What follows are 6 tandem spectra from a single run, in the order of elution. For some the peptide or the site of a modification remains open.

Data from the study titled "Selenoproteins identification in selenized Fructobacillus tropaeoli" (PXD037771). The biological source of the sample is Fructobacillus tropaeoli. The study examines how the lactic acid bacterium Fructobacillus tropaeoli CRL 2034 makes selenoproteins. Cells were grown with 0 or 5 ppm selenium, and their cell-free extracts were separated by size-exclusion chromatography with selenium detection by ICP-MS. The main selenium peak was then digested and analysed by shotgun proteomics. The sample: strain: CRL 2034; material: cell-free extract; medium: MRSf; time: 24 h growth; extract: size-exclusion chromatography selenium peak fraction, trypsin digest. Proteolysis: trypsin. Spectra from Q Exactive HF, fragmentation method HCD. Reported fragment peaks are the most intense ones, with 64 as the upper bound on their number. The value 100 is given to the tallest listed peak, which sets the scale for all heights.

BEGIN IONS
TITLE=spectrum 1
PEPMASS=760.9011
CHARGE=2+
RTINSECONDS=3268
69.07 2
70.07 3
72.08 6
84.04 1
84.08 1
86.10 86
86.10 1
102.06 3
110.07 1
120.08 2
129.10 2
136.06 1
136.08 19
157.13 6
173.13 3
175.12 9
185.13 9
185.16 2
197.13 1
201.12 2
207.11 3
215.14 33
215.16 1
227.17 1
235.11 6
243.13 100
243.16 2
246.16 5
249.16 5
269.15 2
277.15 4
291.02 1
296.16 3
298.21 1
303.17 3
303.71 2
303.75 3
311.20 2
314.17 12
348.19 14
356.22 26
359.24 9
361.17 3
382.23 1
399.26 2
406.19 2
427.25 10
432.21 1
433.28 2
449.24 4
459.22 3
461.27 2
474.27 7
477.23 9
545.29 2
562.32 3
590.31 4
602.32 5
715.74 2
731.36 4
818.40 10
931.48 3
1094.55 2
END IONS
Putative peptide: IEIAYLSEQDLAR
Confidence in the match: 99%
Lower-ranked matches: -
Mods: none | Protein's organism: Fructobacillus tropaeoli | Measured neutral mass: 1519.788 Da
Explained peaks: {"immonium E-H2O": 84.04, "immonium L/I": 86.10, "immonium E": 102.06, "immonium Y": 136.08, "IA-CO internal": 157.13, "LS-CO internal": 173.13, "y1": 175.12, "IA internal": 185.13, "LS internal": 201.12, "AY-CO internal": 207.11, "a2": 215.14, "AY internal": 235.11, "b2": 243.13, "y2": 246.16, "YL-CO internal": 249.16, "YL internal": 277.15, "EIA-H2O internal": 296.16, "EIA internal": 314.17, "IAY internal": 348.19, "b3": 356.22, "y3": 359.24, "a4": 399.26, "b4": 427.25, "IAYL internal": 461.27, "y4": 474.27, "EIAY internal": 477.23, "a5": 562.32, "b5": 590.31, "y5": 602.32, "y6": 731.36, "y7": 818.40, "y8": 931.48, "y9": 1094.55}

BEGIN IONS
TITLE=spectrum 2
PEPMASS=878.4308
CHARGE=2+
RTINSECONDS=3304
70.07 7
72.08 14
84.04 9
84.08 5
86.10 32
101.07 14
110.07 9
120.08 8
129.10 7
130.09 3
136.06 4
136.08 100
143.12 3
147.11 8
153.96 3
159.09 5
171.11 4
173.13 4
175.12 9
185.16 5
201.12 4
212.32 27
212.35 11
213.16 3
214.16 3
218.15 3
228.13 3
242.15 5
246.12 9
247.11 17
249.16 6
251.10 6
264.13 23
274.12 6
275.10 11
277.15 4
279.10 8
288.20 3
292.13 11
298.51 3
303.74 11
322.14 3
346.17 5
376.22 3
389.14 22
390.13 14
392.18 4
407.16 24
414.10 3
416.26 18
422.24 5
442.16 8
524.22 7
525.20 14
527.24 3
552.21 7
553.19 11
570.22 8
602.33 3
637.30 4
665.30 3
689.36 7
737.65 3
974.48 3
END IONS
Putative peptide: QYDYIVGDISADQLR
Confidence in the match: 99%
Lower-ranked matches: -
Mods: none | Measured neutral mass: 1754.847 Da
Explained peaks: {"immonium V": 72.08, "immonium Q-NH3": 84.04, "immonium L/I": 86.10, "a1": 101.07, "immonium Y": 136.08, "IS-CO internal": 173.13, "y1": 175.12, "IV-CO internal": 185.16, "IS internal": 201.12, "IV internal": 213.16, "QL-CO internal": 214.16, "QL internal": 242.15, "YI-CO internal": 249.16, "YD-CO internal": 251.10, "a2": 264.13, "b2-H2O": 274.12, "b2-NH3": 275.10, "YI internal": 277.15, "YD internal": 279.10, "y2": 288.20, "b2": 292.13, "YIV internal": 376.22, "b3-H2O": 389.14, "b3-NH3": 390.13, "DYI internal": 392.18, "b3": 407.16, "y3": 416.26, "YDY internal": 442.16, "b4-H2O": 552.21, "b4-NH3": 553.19, "b4": 570.22, "y5": 602.33, "b5-H2O": 665.30, "y6": 689.36, "y9": 974.48}

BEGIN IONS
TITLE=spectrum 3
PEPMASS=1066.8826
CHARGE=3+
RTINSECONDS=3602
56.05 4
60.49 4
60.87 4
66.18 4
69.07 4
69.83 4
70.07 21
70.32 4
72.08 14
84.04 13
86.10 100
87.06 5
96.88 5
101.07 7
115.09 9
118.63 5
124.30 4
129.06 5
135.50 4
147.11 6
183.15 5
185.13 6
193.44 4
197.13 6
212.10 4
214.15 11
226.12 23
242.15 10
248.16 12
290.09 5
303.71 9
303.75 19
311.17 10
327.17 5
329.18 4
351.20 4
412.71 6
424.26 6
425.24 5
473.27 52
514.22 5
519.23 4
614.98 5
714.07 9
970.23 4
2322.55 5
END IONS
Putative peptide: QISIAGTYNGLILANPQSNSPLSAEGEPQTK
Confidence in the match: 60%
Lower-ranked matches: -
Measured neutral mass: 3197.626 Da
Explained peaks: {"immonium P": 70.07, "immonium E-H2O": 84.04, "immonium L/I": 86.10, "immonium N": 87.06, "a1": 101.07, "AG internal": 129.06, "y1": 147.11, "IA internal": 185.13, "NP internal": 212.10, "a2": 214.15, "PQ internal": 226.12, "b2": 242.15, "y2": 248.16, "b3-H2O": 311.17, "PQT internal": 327.17, "b3": 329.18, "b4-H2O": 424.26, "b4-NH3": 425.24, "y4": 473.27, "PQSNS internal": 514.22}

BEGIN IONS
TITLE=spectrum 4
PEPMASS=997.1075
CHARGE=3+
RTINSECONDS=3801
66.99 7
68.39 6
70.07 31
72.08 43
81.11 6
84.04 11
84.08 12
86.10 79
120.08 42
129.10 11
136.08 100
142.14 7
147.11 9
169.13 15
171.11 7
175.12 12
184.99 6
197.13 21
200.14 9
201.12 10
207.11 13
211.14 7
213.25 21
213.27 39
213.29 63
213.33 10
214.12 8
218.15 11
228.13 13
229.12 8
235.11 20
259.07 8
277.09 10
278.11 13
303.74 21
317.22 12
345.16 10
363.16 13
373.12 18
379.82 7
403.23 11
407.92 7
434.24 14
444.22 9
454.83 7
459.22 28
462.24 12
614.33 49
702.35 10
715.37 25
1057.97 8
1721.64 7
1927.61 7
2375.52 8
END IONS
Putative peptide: EM[Oxidation]NLEASMEFLNDDEYVEVTPENVR
Confidence in the match: 60%
Lower-ranked matches: -
Measured neutral mass: 2988.301 Da
Explained peaks: {"immonium P": 70.07, "immonium V": 72.08, "immonium E-H2O": 84.04, "immonium L/I": 86.10, "immonium F": 120.08, "immonium Y": 136.08, "y1": 175.12, "NL-CO internal": 200.14, "VT internal": 201.12, "NV internal": 214.12, "NL internal": 228.13, "VE internal": 229.12, "b2-H2O": 259.07, "b2": 277.09, "b3-H2O": 373.12, "y5": 614.33, "y6": 715.37}

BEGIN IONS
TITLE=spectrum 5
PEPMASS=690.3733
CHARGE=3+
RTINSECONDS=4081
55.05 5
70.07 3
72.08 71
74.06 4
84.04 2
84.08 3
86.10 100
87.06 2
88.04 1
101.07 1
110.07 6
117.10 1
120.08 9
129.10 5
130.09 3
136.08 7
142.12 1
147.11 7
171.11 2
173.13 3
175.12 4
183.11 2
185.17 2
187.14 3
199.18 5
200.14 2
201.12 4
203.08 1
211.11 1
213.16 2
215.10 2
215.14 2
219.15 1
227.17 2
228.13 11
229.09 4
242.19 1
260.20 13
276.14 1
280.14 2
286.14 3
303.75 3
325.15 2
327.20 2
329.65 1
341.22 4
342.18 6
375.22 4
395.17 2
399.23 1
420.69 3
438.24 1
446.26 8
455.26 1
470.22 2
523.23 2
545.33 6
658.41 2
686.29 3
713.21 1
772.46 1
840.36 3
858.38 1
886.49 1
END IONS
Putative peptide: AAHDQYATVLLNNLVADLK
Confidence in the match: 99%
Lower-ranked matches: -
Mods: none | Protein's organism: Fructobacillus tropaeoli | Measured neutral mass: 2068.098 Da
Explained peaks: {"immonium V": 72.08, "y1²⁺": 74.06, "immonium Q-NH3": 84.04, "immonium K-NH3": 84.08, "immonium L/I": 86.10, "immonium N": 87.06, "immonium D": 88.04, "immonium Q": 101.07, "immonium H": 110.07, "y1-H2O": 129.10, "y1-NH3": 130.09, "immonium Y": 136.08, "y1": 147.11, "VA internal": 171.11, "TV-CO internal": 173.13, "TV-H2O internal": 183.11, "VL-CO internal": 185.17, "LL-CO internal": 199.18, "LN-CO internal": 200.14, "TV internal": 201.12, "VL internal": 213.16, "LL internal": 227.17, "LN internal": 228.13, "NN internal": 229.09, "y2-H2O": 242.19, "y2": 260.20, "b3": 280.14, "VAD internal": 286.14, "NLV internal": 327.20, "LLN internal": 341.22, "LNN internal": 342.18, "y3": 375.22, "b4": 395.17, "b8-H2O²⁺": 420.69, "y4": 446.26, "LLNN internal": 455.26, "b9-H2O²⁺": 470.22, "b5": 523.23, "y5": 545.33, "y6": 658.41, "b6": 686.29, "y7": 772.46, "b8-H2O": 840.36, "b8": 858.38, "y8": 886.49}

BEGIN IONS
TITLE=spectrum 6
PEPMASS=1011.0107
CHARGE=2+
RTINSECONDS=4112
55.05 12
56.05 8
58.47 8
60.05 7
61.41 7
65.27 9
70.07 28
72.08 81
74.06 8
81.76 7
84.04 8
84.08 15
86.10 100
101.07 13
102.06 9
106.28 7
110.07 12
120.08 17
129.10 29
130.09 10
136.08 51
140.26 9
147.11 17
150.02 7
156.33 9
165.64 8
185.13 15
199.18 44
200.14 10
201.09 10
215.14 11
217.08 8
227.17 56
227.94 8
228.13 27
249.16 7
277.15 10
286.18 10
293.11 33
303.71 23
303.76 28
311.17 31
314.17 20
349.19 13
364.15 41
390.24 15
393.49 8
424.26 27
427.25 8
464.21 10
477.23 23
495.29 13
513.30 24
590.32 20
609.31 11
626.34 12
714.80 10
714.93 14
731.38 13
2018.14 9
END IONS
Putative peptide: LLYEAIETIDEGPLDAMK
Confidence in the match: 90%
Lower-ranked matches: -
Mods: none | Protein's organism: Fructobacillus tropaeoli | Measured neutral mass: 2020.007 Da
Explained peaks: {"immonium P": 70.07, "immonium T": 74.06, "immonium E-H2O": 84.04, "immonium K-NH3": 84.08, "immonium L/I": 86.10, "immonium E": 102.06, "y1-H2O": 129.10, "y1-NH3": 130.09, "immonium Y": 136.08, "y1": 147.11, "a2": 199.18, "b2": 227.17, "EAI internal": 314.17, "y3": 349.19, "YEA internal": 364.15, "b3": 390.24, "LYEA internal": 477.23, "b5": 590.32, "y7": 731.38}